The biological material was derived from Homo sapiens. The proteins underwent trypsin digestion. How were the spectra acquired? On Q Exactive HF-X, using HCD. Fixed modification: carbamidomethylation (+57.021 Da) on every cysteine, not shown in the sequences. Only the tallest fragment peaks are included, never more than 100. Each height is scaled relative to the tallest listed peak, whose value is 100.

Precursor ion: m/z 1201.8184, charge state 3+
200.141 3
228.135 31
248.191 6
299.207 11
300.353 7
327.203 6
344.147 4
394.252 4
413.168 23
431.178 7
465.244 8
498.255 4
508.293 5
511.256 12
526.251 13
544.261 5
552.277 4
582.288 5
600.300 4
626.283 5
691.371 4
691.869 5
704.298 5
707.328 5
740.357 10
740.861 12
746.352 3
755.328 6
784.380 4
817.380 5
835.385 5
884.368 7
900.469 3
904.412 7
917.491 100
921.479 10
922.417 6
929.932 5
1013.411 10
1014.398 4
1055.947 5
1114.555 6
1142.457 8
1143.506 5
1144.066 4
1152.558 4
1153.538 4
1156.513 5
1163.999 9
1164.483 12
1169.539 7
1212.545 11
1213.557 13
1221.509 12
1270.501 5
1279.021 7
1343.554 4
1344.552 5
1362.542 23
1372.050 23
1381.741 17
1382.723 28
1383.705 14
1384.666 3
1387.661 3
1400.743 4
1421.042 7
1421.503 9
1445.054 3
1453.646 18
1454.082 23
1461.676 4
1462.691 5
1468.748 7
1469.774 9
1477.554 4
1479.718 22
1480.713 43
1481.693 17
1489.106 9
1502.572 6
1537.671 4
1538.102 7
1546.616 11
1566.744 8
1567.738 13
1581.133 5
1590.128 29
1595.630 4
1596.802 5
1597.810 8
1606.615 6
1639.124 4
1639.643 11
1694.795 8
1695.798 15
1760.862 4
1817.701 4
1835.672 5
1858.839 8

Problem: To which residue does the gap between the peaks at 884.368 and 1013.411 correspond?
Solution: The peaks are 129.043 apart, matching glutamate (E) with residue mass 129.043.

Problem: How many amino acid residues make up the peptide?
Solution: The peptide has 32 residues.

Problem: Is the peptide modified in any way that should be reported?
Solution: Yes. The peptide carries the following: phosphorylation on S14, a heavy SILAC label on R15 and a heavy SILAC label on R32.

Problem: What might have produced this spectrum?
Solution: GGLVSDAYGEDDFS[+79.9663]R[+6.0201]LGGDEDGYEEEEDENSR[+6.0201]
How sure: 0.99
Alternative assignments: n/a

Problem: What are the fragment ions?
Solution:
200.141	a3
228.135	b3
299.207	a4
327.203	b4
511.256	y4
582.288	b7-H2O
600.300	b7
626.283	y5
755.328	y6
884.368	y7
1013.411	y8
1055.947	y18 2+
1142.457	y9
1163.999	y20-H3PO4 2+
1221.509	y21-H3PO4 2+
1270.501	y21 2+
1279.021	y22-H3PO4 2+
1343.554	y23-H3PO4 2+
1362.542	y11
1372.050	y24-H3PO4 2+
1421.042	y24 2+
1477.554	y12
1489.106	y26-H3PO4 2+
1502.572	y25 2+
1538.102	y26 2+
1546.616	y27-H3PO4 2+
1590.128	y28-H3PO4 2+
1606.615	y13
1639.124	y28 2+
1835.672	y16

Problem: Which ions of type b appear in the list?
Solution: b3, b4 and b7.

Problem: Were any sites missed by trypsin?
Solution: Missed cleavages: none.